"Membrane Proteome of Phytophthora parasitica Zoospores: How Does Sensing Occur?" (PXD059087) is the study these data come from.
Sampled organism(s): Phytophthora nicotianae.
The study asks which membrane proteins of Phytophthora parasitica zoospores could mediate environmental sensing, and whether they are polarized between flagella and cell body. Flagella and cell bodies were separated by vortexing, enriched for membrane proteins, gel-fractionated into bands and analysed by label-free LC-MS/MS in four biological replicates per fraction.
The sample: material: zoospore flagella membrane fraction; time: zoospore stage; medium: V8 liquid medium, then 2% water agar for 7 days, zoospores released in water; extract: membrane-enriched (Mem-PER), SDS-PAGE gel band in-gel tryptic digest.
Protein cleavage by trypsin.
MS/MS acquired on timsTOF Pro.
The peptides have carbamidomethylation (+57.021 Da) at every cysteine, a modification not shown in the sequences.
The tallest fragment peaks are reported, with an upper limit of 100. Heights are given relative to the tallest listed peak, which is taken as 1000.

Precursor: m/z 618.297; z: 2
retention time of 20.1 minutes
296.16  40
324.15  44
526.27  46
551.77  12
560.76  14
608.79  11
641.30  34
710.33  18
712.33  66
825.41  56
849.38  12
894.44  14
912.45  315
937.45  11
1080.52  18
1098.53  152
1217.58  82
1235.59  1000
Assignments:
* 526.27 = y4
* 641.30 = y5 +D
* 712.33 = y6 +A
* 825.41 = y7 +I
* 912.45 = y8 +S
* 1098.53 = y9 +W
* 324.15 = b2 +HW
* 710.33 = b6
* 894.44 = y8-H2O
* 1080.52 = y9-H2O
* 296.16 = a2
* 1235.59 = prec
Leading candidate: HWSIADYTSR
Assignment confidence: 99%
Mods: none | Calculated monoisotopic mass: 1234.5731 Da | Cleavages seen: 6 of 9 | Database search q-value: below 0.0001 | Order taken from the database: Y7-R10